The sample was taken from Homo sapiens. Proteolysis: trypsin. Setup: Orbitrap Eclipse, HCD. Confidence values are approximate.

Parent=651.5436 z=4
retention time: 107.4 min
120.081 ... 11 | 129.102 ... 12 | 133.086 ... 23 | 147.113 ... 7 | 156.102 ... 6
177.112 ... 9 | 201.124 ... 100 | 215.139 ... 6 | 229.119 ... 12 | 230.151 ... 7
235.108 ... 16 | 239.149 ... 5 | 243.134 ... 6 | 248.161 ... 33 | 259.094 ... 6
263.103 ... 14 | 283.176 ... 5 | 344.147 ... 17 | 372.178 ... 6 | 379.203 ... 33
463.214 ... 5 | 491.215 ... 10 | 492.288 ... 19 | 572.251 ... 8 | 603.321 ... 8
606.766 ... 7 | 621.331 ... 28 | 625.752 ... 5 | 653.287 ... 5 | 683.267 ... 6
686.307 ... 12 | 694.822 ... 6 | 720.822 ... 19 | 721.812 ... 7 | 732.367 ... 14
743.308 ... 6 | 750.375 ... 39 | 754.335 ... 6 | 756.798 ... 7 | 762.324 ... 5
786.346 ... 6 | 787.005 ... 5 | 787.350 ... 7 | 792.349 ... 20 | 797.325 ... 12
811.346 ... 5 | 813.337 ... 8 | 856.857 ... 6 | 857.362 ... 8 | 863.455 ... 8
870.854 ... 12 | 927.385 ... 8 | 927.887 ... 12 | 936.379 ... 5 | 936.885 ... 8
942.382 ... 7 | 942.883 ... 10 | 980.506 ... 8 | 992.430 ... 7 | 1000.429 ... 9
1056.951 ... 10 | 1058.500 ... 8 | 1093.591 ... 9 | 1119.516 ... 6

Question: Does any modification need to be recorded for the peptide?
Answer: Yes, record cysteinylation on C12.

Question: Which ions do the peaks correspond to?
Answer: y1 +K 147.113; y2 +T 248.161; y3 +M 379.203; y4 +I 492.288; y5 +E 621.331; y6 +E 750.375; y7 +L 863.455; y14^2+ 936.379; y15^2+ +K 1000.429; y18^3+ +DFL 792.349; b2 +DI 229.119; b3 +D 344.147; b4 +F 491.215; b9 1119.516; b11^2+ +HD 686.307; b12^2+ +C(+119.00) 797.325; b13^2+ +F 870.854; b14^2+ +L 927.385; y1-18 129.102; y2-18 230.151; y5-18 603.321; y6-18 732.367; a2 201.124; internal-LE-28 215.139; internal-DF-28 235.108; internal-LE 243.134; internal-EE 259.094; internal-DF 263.103; internal-LEE 372.178; Imm-F 120.081; b14^2+ isotope 927.887; y14^2+ isotope 936.885

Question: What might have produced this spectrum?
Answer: DIDFLKEEEHDC(+119.00)FLEEIMTK (0.85)

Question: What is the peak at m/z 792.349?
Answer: Assignment for m/z 792.349: y18^3+, i.e. the last 18 residues (DFLKEEEHDCFLEEIMTK), charge 3+.

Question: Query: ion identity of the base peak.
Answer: Ion a2 is the peak at m/z 201.124: the first 2 residues (DI), charge 1+, minus CO.

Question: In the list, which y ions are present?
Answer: y1, y2, y3, y4, y5, y6, y7, y14, y15 and y18.

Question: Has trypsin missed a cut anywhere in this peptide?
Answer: 1 missed, following K6.